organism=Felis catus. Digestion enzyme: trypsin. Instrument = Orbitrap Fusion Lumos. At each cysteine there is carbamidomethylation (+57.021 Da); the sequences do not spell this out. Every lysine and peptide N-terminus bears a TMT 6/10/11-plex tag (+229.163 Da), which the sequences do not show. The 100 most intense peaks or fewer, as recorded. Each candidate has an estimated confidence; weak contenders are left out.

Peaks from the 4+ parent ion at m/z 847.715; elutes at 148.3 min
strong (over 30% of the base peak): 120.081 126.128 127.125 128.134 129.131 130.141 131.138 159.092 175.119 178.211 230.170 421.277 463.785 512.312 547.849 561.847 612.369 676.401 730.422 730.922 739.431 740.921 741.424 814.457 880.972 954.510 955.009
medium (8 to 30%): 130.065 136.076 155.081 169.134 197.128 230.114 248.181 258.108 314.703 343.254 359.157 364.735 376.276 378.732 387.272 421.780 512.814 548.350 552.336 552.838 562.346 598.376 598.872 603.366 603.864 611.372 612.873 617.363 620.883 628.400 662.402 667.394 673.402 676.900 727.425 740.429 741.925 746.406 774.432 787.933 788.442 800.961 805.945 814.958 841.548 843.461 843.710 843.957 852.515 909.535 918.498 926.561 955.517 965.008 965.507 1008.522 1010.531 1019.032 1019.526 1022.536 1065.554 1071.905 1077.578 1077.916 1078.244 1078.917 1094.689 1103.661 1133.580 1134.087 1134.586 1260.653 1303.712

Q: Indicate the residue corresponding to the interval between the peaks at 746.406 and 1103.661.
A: Delta = 357.255; match: lysine (K) with a TMT 6/10/11-plex tag (residue mass 357.258).

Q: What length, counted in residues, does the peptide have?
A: 24 amino acid residues.

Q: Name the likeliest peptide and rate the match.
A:
#1 LREQIGPVTQEFWDNLEKETEVLR (99%)

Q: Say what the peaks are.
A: 120.081: immonium F; 126.128: tag reporter; 127.125: tag reporter; 128.134: tag reporter; 129.131: tag reporter; 130.141: tag reporter; 131.138: tag reporter; 155.081: int(GP); 159.092: immonium W; 169.134: int(PV-CO); 175.119: y1; 197.128: int(PV); 230.114: int(TQ); 230.170: cleaved tag; 258.108: int(EQ); 314.703: b3++; 343.254: b1; 359.157: int(TQE); 378.732: b4++; 387.272: y3; 463.785: b6++; 512.312: b7++; 512.814: b7++ isotope; 552.336: y7++; 552.838: y7++ isotope; 561.847: b8++; 562.346: b8++ isotope; 603.366: b9-H2O++; 603.864: b9-NH3++; 611.372: b3-NH3; 612.369: b9++; 612.873: b9++ isotope; 617.363: y5; 628.400: b3; 667.394: b10-H2O++; 673.402: y9++; 676.401: b10++; 676.900: b10++ isotope; 730.422: y10++; 730.922: y10++ isotope; 739.431: b4-NH3; 740.429: b4-NH3 isotope; 740.921: b11++; 741.424: b11++ isotope; 741.925: b11++ 2nd isotope; 746.406: y6; 787.933: y11++; 788.442: y11++ isotope; 805.945: b12-NH3++; 814.457: b12++; 814.958: b12++ isotope; 843.461: precursor-NH3++++; 843.710: precursor-NH3++++ isotope; 843.957: precursor-NH3++++ 2nd isotope; 852.515: b5-NH3; 880.972: y12++; 909.535: b6-NH3; 926.561: b6; 954.510: y13++; 955.009: y13++ isotope; 955.517: y13++ 2nd isotope; 965.008: b14++; 965.507: b14++ isotope; 1019.032: y14++; 1019.526: y14++ isotope; 1071.905: b23+++; 1103.661: y7; 1133.580: y16++; 1134.087: y16++ isotope; 1134.586: y16++ 2nd isotope